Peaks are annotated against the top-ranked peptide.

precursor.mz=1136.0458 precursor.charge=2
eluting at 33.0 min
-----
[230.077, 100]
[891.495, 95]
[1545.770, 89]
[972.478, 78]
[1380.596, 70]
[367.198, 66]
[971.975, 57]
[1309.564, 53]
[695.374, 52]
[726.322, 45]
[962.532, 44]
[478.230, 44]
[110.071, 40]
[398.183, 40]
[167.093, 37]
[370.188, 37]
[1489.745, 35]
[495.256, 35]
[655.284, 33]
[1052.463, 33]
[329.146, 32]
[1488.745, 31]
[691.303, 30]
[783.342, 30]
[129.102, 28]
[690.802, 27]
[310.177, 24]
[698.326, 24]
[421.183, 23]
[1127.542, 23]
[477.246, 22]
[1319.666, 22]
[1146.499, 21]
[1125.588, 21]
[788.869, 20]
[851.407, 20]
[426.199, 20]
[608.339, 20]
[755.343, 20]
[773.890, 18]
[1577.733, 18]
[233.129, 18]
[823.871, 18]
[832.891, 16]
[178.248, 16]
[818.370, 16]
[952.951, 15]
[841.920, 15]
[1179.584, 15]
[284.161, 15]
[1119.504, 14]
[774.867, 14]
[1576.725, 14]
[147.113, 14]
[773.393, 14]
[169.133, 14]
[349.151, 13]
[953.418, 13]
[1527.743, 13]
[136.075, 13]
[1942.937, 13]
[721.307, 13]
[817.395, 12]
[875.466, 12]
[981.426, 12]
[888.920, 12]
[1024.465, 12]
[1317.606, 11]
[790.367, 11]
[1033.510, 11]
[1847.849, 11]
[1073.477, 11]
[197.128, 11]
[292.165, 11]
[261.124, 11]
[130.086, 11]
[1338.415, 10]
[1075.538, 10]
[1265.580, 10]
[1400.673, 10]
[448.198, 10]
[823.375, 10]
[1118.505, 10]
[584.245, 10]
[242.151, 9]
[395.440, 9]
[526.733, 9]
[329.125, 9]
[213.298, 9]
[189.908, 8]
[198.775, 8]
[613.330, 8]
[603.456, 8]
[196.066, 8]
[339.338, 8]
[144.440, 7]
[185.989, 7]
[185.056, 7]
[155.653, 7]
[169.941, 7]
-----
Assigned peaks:
| m/z | ion |
|---|---|
| 110.071 | H immonium |
| 129.102 | y1-H2O+ |
| 130.086 | y1-NH3+ |
| 136.075 | Y immonium |
| 147.113 | y1+ |
| 169.133 | int. VP-CO |
| 197.128 | int. VP |
| 230.077 | b2+ |
| 233.129 | int. PY-CO |
| 242.151 | int. LQ |
| 261.124 | int. PY |
| 284.161 | int. PVS |
| 292.165 | y2-H2O+ |
| 310.177 | y2+ |
| 329.146 | b3+ |
| 349.151 | int. QGY |
| 367.198 | y3+ |
| 398.183 | int. PYH |
| 421.183 | int. PEH(+57.02) |
| 426.199 | b4+ |
| 477.246 | y4-H2O+ |
| 478.230 | y4-NH3+ |
| 495.256 | y4+ |
| 584.245 | int. PEH(+57.02)Y |
| 608.339 | y5+ |
| 655.284 | b10++ |
| 690.802 | b11++ |
| 691.303 | b11++ iso1 |
| 695.374 | y6+ |
| 698.326 | a6+ |
| 726.322 | b6+ |
| 773.393 | y13++ |
| 773.890 | y13++ iso1 |
| 788.869 | b13++ |
| 823.375 | b7+ |
| 823.871 | b14-NH3++ |
| 841.920 | y14++ |
| 888.920 | b15++ |
| 891.495 | y8+ |
| 952.951 | b16++ |
| 962.532 | y9+ |
| 971.975 | y16++ |
| 972.478 | y16++ iso1 |
| 1118.505 | a9+ |
| 1125.588 | y10+ |
| 1127.542 | prec-NH3++ |
| 1146.499 | b9+ |
| 1309.564 | b10+ |
| 1319.666 | y11+ |
| 1380.596 | b11+ |
| 1545.770 | y13+ |
| 1576.725 | b13+ |
| 1577.733 | b13+ iso1 |
| 1942.937 | y16+ |
Match: DNVPYHPEH(+57.02)YAPVSLQGYK
Confidence: fairly high
Molecular formula: C104H147N27O31
Monoisotopic mass: 2270.0756 Da
Precursor error: +0.6 ppm
Share of listed intensity explained: 71%

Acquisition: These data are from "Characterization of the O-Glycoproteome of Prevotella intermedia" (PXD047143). Sample species: Prevotella intermedia ATCC 25611 = DSM 20706. Sample conditions: strain: ATCC 25611. The proteins had been digested by trypsin. Instrument = Orbitrap Fusion Lumos.